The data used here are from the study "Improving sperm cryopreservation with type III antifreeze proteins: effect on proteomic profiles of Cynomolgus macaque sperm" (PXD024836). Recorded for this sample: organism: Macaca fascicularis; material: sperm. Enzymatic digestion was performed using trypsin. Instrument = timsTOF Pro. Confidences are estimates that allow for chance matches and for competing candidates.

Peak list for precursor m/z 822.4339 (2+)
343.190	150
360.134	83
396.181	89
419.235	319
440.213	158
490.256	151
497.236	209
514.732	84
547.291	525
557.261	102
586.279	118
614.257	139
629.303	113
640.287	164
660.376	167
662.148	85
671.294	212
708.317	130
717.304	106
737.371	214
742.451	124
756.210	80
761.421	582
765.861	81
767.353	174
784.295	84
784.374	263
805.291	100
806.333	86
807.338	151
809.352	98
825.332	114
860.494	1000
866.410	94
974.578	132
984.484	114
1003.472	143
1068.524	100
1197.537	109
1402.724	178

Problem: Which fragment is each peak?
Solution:
419.24: y_3 +PFR
547.29: y_4 +Q
660.38: y_5 +L
761.42: y_6 +T
860.49: y_7 +V
1402.72: y_12
737.37: y_13(2+) +A
671.29: b_7
784.37: b_8 +I
984.48: b_10 +VT
767.35: b_8-17
866.41: b_9-17

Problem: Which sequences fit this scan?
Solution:
* AVAEADNIVTLQPFR, 99%

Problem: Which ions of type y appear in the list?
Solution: y3, y4, y5, y6, y7, y12 and y13.